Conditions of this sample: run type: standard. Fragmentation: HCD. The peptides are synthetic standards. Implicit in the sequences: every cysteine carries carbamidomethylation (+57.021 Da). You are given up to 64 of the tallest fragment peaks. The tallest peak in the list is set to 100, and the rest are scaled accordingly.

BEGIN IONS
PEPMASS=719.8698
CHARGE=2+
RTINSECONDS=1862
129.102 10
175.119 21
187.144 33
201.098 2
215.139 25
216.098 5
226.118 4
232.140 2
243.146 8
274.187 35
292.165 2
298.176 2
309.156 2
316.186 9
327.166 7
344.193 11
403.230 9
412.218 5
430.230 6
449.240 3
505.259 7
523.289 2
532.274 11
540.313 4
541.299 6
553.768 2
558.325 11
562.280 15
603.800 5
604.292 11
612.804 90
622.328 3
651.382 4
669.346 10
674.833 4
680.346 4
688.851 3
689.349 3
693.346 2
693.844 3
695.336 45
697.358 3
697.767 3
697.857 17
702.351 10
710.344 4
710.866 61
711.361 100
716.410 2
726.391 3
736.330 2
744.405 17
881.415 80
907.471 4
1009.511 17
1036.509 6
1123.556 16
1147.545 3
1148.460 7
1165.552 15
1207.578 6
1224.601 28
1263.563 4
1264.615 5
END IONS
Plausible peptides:
1) TLTNKWYEEVR (very high)
Mods: none; Mass error: -0.1 ppm; Bonds covered: 10 of 10; Neutral mass: 1437.725 Da
Peak identities: 175.12 y1 +R, 274.19 y2 +V, 403.23 y3 +E, 532.27 y4 +E, 695.34 y5 +Y, 881.42 y6 +W, 1009.51 y7 +K, 505.26 y7++, 1123.56 y8 +N, 562.28 y8++, 1224.60 y9 +T, 612.80 y9++, 669.35 y10++ +L, 215.14 b2 +TL, 316.19 b3 +T, 430.23 b4 +N, 558.33 b5 +K, 744.41 b6 +W, 907.47 b7 +Y, 1036.51 b8 +E, 1165.55 b9 +E, 1264.62 b10 +V, 553.77 y8-NH3++, 1207.58 y9-NH3, 603.80 y9-H2O++, 604.29 y9-NH3++, 298.18 b3-H2O, 412.22 b4-H2O, 540.31 b5-H2O, 541.30 b5-NH3, 726.39 b6-H2O, 1147.55 b9-H2O, 187.14 a2, 716.41 a6, 710.87 p-H2O++, 711.36 p-NH3++, 216.10 int(TN), 243.15 int(NK), 344.19 int(TNK)